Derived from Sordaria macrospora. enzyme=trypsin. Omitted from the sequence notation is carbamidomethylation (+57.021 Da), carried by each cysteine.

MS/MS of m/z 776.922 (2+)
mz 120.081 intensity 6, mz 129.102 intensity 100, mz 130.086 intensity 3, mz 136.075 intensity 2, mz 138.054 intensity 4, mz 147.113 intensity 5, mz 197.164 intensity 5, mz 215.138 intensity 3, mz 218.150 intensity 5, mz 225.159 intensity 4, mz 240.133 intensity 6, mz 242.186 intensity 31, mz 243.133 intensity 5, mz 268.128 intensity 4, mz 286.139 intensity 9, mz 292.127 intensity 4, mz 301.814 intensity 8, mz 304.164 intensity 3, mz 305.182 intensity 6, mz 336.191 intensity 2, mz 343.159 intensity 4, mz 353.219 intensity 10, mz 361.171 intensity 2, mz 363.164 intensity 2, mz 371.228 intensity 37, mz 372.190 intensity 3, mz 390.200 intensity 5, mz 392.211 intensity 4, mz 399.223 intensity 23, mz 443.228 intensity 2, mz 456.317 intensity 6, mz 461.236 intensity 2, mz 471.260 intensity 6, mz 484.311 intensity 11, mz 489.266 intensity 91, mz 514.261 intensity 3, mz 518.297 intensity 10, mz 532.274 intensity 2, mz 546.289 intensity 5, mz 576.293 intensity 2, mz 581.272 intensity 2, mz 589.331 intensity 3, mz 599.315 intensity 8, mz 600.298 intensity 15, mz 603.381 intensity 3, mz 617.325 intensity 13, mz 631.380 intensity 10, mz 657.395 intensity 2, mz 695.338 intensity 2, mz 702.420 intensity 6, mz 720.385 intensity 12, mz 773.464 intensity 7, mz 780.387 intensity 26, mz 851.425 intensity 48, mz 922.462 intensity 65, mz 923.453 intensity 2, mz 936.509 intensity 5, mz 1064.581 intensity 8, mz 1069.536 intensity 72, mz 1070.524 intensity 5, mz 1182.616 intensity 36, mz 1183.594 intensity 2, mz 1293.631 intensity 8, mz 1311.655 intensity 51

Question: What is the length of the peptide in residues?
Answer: Its length is 14 residues.

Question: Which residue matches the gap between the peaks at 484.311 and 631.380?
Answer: gap=147.069; residue=phenylalanine (F); residue mass=147.068

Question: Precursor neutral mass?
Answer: Neutral mass = 2 × (m/z − 1.00728) = 1551.829 Da.

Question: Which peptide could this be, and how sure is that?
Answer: LKELFAAYQPSSAK
How sure: almost certain, 99%

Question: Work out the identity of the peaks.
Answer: F immonium at 120.081, y1-18 at 129.102, y1-17 at 130.086, Y immonium at 136.075, y1 at 147.113, int(EL-28) at 215.138, y2 at 218.150, b2-17 at 225.159, b2 at 242.186, int(EL) at 243.133, int(YQ) at 292.127, y3 at 305.182, int(PSSA) at 343.159, b3-18 at 353.219, int(AYQ) at 363.164, b3 at 371.228, int(ELF-18) at 372.190, int(ELF) at 390.200, y4 at 392.211, a4 at 456.317, int(ELFA) at 461.236, y5-18 at 471.260, b4 at 484.311, y5 at 489.266, int(KELF) at 518.297, y6-18 at 599.315, y6-17 at 600.298, y6 at 617.325, b5 at 631.380, b6 at 702.420, y13^2 at 720.385, y7 at 780.387, y8 at 851.425, y9 at 922.462, b8 at 936.509, b9 at 1064.581, y10 at 1069.536, y11 at 1182.616, y12 at 1311.655

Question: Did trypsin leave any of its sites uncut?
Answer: Missed cleavages: 1; C-terminal to K2.

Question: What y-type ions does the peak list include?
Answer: y1, y2, y3, y4, y5, y6, y7, y8, y9, y10, y11, y12 and y13.

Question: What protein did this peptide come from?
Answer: RRM domain-containing protein (SMACR_04785, A0A8S9A4D6), residues 247 to 260.

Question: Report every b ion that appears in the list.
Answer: b2, b3, b4, b5, b6, b8 and b9.